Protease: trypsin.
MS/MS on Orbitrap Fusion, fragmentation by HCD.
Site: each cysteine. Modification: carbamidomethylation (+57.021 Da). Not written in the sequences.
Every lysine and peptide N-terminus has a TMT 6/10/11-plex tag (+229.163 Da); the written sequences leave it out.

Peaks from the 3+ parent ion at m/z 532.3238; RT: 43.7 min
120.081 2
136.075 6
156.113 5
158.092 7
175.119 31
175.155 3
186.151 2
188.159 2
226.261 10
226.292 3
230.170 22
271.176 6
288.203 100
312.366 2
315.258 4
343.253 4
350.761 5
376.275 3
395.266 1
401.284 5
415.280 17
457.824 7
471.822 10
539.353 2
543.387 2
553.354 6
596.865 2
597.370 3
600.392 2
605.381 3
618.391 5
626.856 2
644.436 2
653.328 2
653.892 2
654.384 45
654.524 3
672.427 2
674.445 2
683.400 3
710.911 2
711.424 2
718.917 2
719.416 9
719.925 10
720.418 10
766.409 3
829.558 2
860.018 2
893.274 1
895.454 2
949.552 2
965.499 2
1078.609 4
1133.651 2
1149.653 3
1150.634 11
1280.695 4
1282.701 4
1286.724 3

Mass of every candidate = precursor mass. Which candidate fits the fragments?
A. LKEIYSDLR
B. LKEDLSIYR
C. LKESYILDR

Best fit: A
Ion types: b and y; matched: 14 for A, 8 for B and 9 for C.

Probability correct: 99%
Peak annotations: 175.119 is y1 +R, 288.203 is y2 +L, 653.328 is y5 +YSD, 766.409 is y6 +I, 895.454 is y7 +E, 626.856 is y8 2+ +K, 343.253 is b1 +L, 350.761 is b2 2+ +K, 829.558 is b3 +E, 415.280 is b3 2+, 471.822 is b4 2+ +I, 553.354 is b5 2+ +Y, 596.865 is b6 2+ +S, 654.384 is b7 2+ +D, 158.092 is y1-NH3, 271.176 is y2-NH3, 315.258 is a1, 600.392 is KEI internal, 136.075 is Y immonium, 230.170 is whole tag, 597.370 is b6 2+ iso1